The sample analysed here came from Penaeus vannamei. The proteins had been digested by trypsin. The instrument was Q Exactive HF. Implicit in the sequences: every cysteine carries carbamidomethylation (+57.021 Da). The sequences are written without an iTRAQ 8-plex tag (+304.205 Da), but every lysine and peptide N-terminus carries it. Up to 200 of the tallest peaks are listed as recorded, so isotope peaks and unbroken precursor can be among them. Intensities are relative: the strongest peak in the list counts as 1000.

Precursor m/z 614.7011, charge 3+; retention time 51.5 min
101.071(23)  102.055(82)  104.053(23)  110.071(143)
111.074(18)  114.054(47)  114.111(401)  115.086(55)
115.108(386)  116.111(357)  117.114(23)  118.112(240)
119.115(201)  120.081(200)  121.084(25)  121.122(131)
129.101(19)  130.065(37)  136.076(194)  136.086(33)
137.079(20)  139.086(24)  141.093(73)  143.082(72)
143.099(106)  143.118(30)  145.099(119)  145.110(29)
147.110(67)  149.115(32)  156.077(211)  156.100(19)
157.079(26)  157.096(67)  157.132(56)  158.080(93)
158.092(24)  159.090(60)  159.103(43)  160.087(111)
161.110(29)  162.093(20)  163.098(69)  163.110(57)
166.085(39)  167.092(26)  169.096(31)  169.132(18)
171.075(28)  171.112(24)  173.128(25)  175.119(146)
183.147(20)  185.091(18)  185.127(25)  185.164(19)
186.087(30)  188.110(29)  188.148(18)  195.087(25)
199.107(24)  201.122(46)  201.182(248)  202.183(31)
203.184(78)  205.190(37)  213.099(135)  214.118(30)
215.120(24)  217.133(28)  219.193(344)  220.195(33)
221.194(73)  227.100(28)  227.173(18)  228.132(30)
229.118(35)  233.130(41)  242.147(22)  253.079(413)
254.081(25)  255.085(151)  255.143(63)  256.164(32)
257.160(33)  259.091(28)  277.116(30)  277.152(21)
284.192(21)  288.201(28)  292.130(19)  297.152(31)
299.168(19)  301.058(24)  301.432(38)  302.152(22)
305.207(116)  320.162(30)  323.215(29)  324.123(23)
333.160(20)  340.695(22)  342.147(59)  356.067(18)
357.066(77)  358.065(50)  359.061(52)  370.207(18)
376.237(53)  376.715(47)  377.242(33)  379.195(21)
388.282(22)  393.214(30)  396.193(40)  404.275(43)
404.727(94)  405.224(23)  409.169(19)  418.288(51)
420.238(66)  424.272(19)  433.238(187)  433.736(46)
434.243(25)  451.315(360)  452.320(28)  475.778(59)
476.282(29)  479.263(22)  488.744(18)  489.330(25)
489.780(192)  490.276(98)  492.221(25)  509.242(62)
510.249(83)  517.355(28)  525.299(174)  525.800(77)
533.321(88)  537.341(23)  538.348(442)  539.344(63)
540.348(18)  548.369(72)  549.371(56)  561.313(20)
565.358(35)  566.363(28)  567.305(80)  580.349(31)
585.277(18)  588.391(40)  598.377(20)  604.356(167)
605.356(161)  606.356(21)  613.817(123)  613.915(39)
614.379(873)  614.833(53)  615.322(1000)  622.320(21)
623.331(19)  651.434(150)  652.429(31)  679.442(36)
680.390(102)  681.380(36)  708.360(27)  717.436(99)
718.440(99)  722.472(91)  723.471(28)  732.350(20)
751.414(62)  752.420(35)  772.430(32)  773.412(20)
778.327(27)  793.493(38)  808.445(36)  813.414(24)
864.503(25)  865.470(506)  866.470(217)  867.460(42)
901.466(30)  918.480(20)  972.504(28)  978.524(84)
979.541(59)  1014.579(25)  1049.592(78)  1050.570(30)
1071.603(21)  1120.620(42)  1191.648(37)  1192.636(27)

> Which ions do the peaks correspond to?
y1: 451.315
y2: 538.348
y3: 651.434
y4: 722.472
y5: 793.493
b1: 420.238
b2: 567.305
b3: 680.390
b4: 751.414
b5: 808.445
b6: 865.470
b8: 1049.592
b9: 1120.620
b10: 1191.648
y9-H2O++: 537.341
int(AGG): 186.087
int(AAA): 214.118
int(GGI): 228.132
int(IAG): 242.147
int(IAA): 256.164
int(IAGG): 299.168
reporter ion: 114.111
reporter ion: 115.108
reporter ion: 116.111
reporter ion: 117.114
reporter ion: 118.112
reporter ion: 119.115
reporter ion: 121.122
y1 13C: 452.320
y4 13C: 723.471
b4 13C: 752.420
b6 13C: 866.470

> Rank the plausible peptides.
DFIAGGIAAAISK (99%)

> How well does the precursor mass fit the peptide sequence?
m/z calculated: 614.7030. Resulting error: -3.1 ppm.